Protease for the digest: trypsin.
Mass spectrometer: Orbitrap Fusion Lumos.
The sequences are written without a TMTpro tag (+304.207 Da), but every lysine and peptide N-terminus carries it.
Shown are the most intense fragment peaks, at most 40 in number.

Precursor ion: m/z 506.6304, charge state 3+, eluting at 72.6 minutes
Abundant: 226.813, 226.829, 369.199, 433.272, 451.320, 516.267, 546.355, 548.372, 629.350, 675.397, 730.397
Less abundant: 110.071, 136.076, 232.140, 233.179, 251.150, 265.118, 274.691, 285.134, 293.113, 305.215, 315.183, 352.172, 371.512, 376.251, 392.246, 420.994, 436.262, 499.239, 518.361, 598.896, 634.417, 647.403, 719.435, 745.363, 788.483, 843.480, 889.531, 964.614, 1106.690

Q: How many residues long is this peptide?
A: Residues: 11.

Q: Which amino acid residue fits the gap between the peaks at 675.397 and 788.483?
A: The residue matching the gap of 113.086 is leucine or isoleucine (L/I), residue mass 113.084.

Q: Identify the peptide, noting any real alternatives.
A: AGIELTLFHGR
Certainty: 99%

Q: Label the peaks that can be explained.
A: y2 = 232.140, y3 = 369.199, y4 = 516.267, y5 = 629.350, y5²⁺ = 315.183, y6 = 730.397, y7 = 843.480, b1 = 376.251, b2 = 433.272, b3 = 546.355, b4 = 675.397, b5 = 788.483, b6 = 889.531, y3-NH3 = 352.172, y4-NH3 = 499.239, a3 = 518.361, a4 = 647.403, internal FH = 285.134, imm(H) = 110.071, intact tag = 305.215

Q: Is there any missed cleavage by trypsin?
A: Zero missed sites.